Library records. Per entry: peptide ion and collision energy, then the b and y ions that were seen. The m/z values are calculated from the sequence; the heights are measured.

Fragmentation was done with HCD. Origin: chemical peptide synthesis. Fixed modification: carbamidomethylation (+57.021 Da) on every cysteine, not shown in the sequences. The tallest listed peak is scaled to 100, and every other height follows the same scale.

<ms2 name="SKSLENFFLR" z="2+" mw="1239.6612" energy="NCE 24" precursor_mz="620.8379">
<ms2>
  <peak mz="175.119" intensity="7.9" assignment="y1"/>
  <peak mz="216.134" intensity="46.0" assignment="b2"/>
  <peak mz="288.203" intensity="2.5" assignment="y2"/>
  <peak mz="303.166" intensity="10.7" assignment="b3"/>
  <peak mz="416.250" intensity="3.4" assignment="b4"/>
  <peak mz="435.271" intensity="3.7" assignment="y3"/>
  <peak mz="545.293" intensity="7.5" assignment="b5"/>
  <peak mz="577.322" intensity="4.4" assignment="y9 2+"/>
  <peak mz="696.383" intensity="15.2" assignment="y5"/>
  <peak mz="806.404" intensity="2.4" assignment="b7"/>
  <peak mz="825.425" intensity="21.4" assignment="y6"/>
  <peak mz="938.509" intensity="17.6" assignment="y7"/>
  <peak mz="1025.542" intensity="100.0" assignment="y8"/>
</ms2>
</ms2>

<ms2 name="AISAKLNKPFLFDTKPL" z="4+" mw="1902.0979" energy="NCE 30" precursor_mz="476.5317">
<ms2>
  <peak mz="132.102" intensity="1.5" assignment="y1"/>
  <peak mz="185.128" intensity="16.0" assignment="b2"/>
  <peak mz="229.155" intensity="100.0" assignment="y2"/>
  <peak mz="272.160" intensity="0.7" assignment="b3"/>
  <peak mz="287.166" intensity="4.3" assignment="y5 2+"/>
  <peak mz="357.250" intensity="4.0" assignment="y3"/>
  <peak mz="360.700" intensity="3.6" assignment="y6 2+"/>
  <peak mz="444.268" intensity="1.5" assignment="b12 3+"/>
  <peak mz="458.297" intensity="11.6" assignment="y4"/>
  <peak mz="471.293" intensity="0.6" assignment="b5"/>
  <peak mz="520.976" intensity="12.8" assignment="y13 3+"/>
  <peak mz="539.303" intensity="4.9" assignment="y9 2+"/>
  <peak mz="544.656" intensity="4.4" assignment="y14 3+"/>
  <peak mz="558.991" intensity="0.7" assignment="b15 3+"/>
  <peak mz="573.324" intensity="12.9" assignment="y5"/>
  <peak mz="573.666" intensity="54.0" assignment="y15 3+"/>
  <peak mz="603.350" intensity="2.3" assignment="y10 2+"/>
  <peak mz="611.361" intensity="6.1" assignment="y16 3+"/>
  <peak mz="660.372" intensity="4.3" assignment="y11 2+"/>
  <peak mz="716.914" intensity="7.3" assignment="y12 2+"/>
  <peak mz="720.393" intensity="11.7" assignment="y6"/>
  <peak mz="780.961" intensity="3.9" assignment="y13 2+"/>
  <peak mz="816.480" intensity="1.2" assignment="y14 2+"/>
  <peak mz="833.477" intensity="3.5" assignment="y7"/>
  <peak mz="859.996" intensity="0.9" assignment="y15 2+"/>
  <peak mz="886.509" intensity="2.6" assignment="b16 2+"/>
  <peak mz="980.545" intensity="1.5" assignment="y8"/>
  <peak mz="1077.598" intensity="5.7" assignment="y9"/>
  <peak mz="1205.693" intensity="2.3" assignment="y10"/>
</ms2>
</ms2>

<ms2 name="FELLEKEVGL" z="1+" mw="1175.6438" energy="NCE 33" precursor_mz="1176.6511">
<ms2>
  <peak mz="189.123" intensity="3.3" assignment="y2"/>
  <peak mz="277.118" intensity="90.3" assignment="b2"/>
  <peak mz="390.202" intensity="100.0" assignment="b3"/>
  <peak mz="503.286" intensity="20.7" assignment="b4"/>
  <peak mz="545.329" intensity="27.2" assignment="y5"/>
  <peak mz="632.329" intensity="16.7" assignment="b5"/>
  <peak mz="674.372" intensity="8.8" assignment="y6"/>
  <peak mz="760.424" intensity="9.9" assignment="b6"/>
  <peak mz="889.467" intensity="74.7" assignment="b7"/>
  <peak mz="988.535" intensity="27.9" assignment="b8"/>
  <peak mz="1045.556" intensity="6.8" assignment="b9"/>
</ms2>
</ms2>

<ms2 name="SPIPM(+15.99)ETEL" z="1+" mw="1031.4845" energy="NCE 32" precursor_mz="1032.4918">
<ms2>
  <peak mz="185.092" intensity="5.7" assignment="b2"/>
  <peak mz="298.176" intensity="3.7" assignment="b3"/>
  <peak mz="395.229" intensity="3.9" assignment="b4"/>
  <peak mz="491.235" intensity="3.6" assignment="y4"/>
  <peak mz="638.270" intensity="5.1" assignment="y5"/>
  <peak mz="735.323" intensity="100.0" assignment="y6"/>
  <peak mz="772.355" intensity="2.9" assignment="b7"/>
  <peak mz="848.407" intensity="4.1" assignment="y7"/>
  <peak mz="901.397" intensity="4.3" assignment="b8"/>
</ms2>
</ms2>

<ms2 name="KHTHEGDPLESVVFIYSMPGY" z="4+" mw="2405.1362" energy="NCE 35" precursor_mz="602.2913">
<ms2>
  <peak mz="182.081" intensity="50.2" assignment="y1"/>
  <peak mz="239.103" intensity="9.5" assignment="y2"/>
  <peak mz="266.161" intensity="1.7" assignment="b2"/>
  <peak mz="336.155" intensity="100.0" assignment="y3"/>
  <peak mz="367.209" intensity="1.0" assignment="b3"/>
  <peak mz="403.183" intensity="4.5" assignment="b7 2+"/>
  <peak mz="411.195" intensity="0.9" assignment="b11 3+"/>
  <peak mz="444.218" intensity="1.1" assignment="b12 3+"/>
  <peak mz="451.709" intensity="6.3" assignment="b8 2+"/>
  <peak mz="467.196" intensity="5.3" assignment="y4"/>
  <peak mz="504.268" intensity="1.5" assignment="b4"/>
  <peak mz="508.251" intensity="12.7" assignment="b9 2+"/>
  <peak mz="554.228" intensity="0.5" assignment="y5"/>
  <peak mz="572.773" intensity="18.3" assignment="b10 2+"/>
  <peak mz="616.289" intensity="28.6" assignment="b11 2+"/>
  <peak mz="633.310" intensity="1.4" assignment="b5"/>
  <peak mz="665.823" intensity="25.1" assignment="b12 2+"/>
  <peak mz="690.332" intensity="1.1" assignment="b6"/>
  <peak mz="715.357" intensity="30.6" assignment="b13 2+"/>
  <peak mz="717.291" intensity="1.2" assignment="y6"/>
  <peak mz="723.354" intensity="0.8" assignment="b19 3+"/>
  <peak mz="788.891" intensity="21.9" assignment="b14 2+"/>
  <peak mz="805.359" intensity="7.8" assignment="b7"/>
  <peak mz="830.375" intensity="0.8" assignment="y7"/>
  <peak mz="845.433" intensity="10.2" assignment="b15 2+"/>
  <peak mz="926.965" intensity="1.2" assignment="b16 2+"/>
  <peak mz="970.481" intensity="1.0" assignment="b17 2+"/>
  <peak mz="1015.496" intensity="1.1" assignment="b9"/>
  <peak mz="1144.538" intensity="0.8" assignment="b10"/>
</ms2>
</ms2>

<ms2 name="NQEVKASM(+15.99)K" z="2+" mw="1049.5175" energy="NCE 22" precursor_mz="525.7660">
<ms2>
  <peak mz="147.113" intensity="22.0" assignment="y1"/>
  <peak mz="243.109" intensity="87.9" assignment="b2"/>
  <peak mz="294.148" intensity="6.5" assignment="y2"/>
  <peak mz="372.151" intensity="40.3" assignment="b3"/>
  <peak mz="381.180" intensity="15.2" assignment="y3"/>
  <peak mz="404.715" intensity="4.6" assignment="y7 2+"/>
  <peak mz="452.217" intensity="28.4" assignment="y4"/>
  <peak mz="452.713" intensity="4.7" assignment="b8 2+"/>
  <peak mz="468.745" intensity="36.1" assignment="y8 2+"/>
  <peak mz="471.220" intensity="29.2" assignment="b4"/>
  <peak mz="580.312" intensity="40.8" assignment="y5"/>
  <peak mz="670.352" intensity="7.7" assignment="b6"/>
  <peak mz="679.381" intensity="46.2" assignment="y6"/>
  <peak mz="757.384" intensity="4.4" assignment="b7"/>
  <peak mz="808.423" intensity="100.0" assignment="y7"/>
  <peak mz="904.419" intensity="13.4" assignment="b8"/>
</ms2>
</ms2>

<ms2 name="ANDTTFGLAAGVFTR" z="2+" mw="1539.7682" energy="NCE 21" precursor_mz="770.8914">
<ms2>
  <peak mz="175.119" intensity="6.4" assignment="y1"/>
  <peak mz="186.087" intensity="8.3" assignment="b2"/>
  <peak mz="276.167" intensity="11.3" assignment="y2"/>
  <peak mz="301.114" intensity="15.5" assignment="b3"/>
  <peak mz="402.162" intensity="24.0" assignment="b4"/>
  <peak mz="423.235" intensity="44.4" assignment="y3"/>
  <peak mz="503.210" intensity="18.0" assignment="b5"/>
  <peak mz="519.790" intensity="1.2" assignment="y10 2+"/>
  <peak mz="522.303" intensity="9.4" assignment="y4"/>
  <peak mz="570.314" intensity="1.5" assignment="y11 2+"/>
  <peak mz="579.325" intensity="64.2" assignment="y5"/>
  <peak mz="620.838" intensity="3.1" assignment="y12 2+"/>
  <peak mz="650.278" intensity="10.1" assignment="b6"/>
  <peak mz="650.362" intensity="63.5" assignment="y6"/>
  <peak mz="678.351" intensity="4.2" assignment="y13 2+"/>
  <peak mz="707.299" intensity="7.0" assignment="b7"/>
  <peak mz="721.399" intensity="100.0" assignment="y7"/>
  <peak mz="735.373" intensity="2.8" assignment="y14 2+"/>
  <peak mz="820.384" intensity="24.9" assignment="b8"/>
  <peak mz="834.483" intensity="23.5" assignment="y8"/>
  <peak mz="891.505" intensity="98.5" assignment="y9"/>
  <peak mz="962.458" intensity="17.5" assignment="b10"/>
  <peak mz="1019.479" intensity="4.8" assignment="b11"/>
  <peak mz="1038.573" intensity="64.2" assignment="y10"/>
  <peak mz="1118.548" intensity="12.2" assignment="b12"/>
  <peak mz="1139.621" intensity="31.1" assignment="y11"/>
  <peak mz="1240.668" intensity="9.2" assignment="y12"/>
  <peak mz="1265.616" intensity="2.6" assignment="b13"/>
  <peak mz="1355.695" intensity="7.2" assignment="y13"/>
  <peak mz="1366.664" intensity="2.0" assignment="b14"/>
</ms2>
</ms2>